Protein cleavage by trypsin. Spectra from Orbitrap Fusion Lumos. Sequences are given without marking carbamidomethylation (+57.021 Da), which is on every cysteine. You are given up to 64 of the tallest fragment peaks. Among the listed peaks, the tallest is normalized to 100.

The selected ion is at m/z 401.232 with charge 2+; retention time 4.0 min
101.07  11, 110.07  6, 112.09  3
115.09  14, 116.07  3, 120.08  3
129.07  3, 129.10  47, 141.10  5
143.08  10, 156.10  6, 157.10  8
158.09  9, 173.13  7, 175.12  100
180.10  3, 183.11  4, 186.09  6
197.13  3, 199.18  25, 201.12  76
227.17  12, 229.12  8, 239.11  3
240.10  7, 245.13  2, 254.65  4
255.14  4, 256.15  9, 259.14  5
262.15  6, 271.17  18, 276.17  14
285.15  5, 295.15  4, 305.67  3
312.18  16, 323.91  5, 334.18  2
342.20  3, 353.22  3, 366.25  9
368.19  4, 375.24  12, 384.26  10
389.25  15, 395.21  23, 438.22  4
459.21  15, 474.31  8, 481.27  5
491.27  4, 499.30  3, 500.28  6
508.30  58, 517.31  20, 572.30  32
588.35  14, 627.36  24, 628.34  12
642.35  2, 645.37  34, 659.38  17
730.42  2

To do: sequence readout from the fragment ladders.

Precursor m/z 401.232 at 2+ works out to 800.449 Da neutral mass.

y ladder from the C-terminus, baseline water + proton = 19.018:
y1 175.12: +156.10 = R
y2 262.15: +87.03 = S
y3 375.24: +113.09 = L/I
y4 474.31: +99.07 = V
y5 588.35: +114.04 = N
y6 659.38: +71.03 = A
y7 730.42: +71.04 = A
The last y ion falls 71.04 short of MH+, which corresponds to A

matched_peptide = AAANVISR; calculated_mass = 800.450 Da. The masses do not tell L from I, so that choice is not read from the ladders.

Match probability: 99%
Ion assignments: y1 at 175.12, y6 at 659.38, y5 at 588.35, a2 at 115.09, y3 at 375.24, b2 at 143.08, y1-NH3 at 158.09, y4 at 474.31, y2 at 262.15, imm R-NH3 at 112.09, y7 at 730.42, y6-NH3 at 642.35, y2-NH3 at 245.13
Probable second peptide in the scan: GVQQLTR (2+, m/z 401.23): b2 at 157.10, y2 at 276.17, b3 at 285.15, y3 at 389.25, y4 at 517.31, y5 at 645.37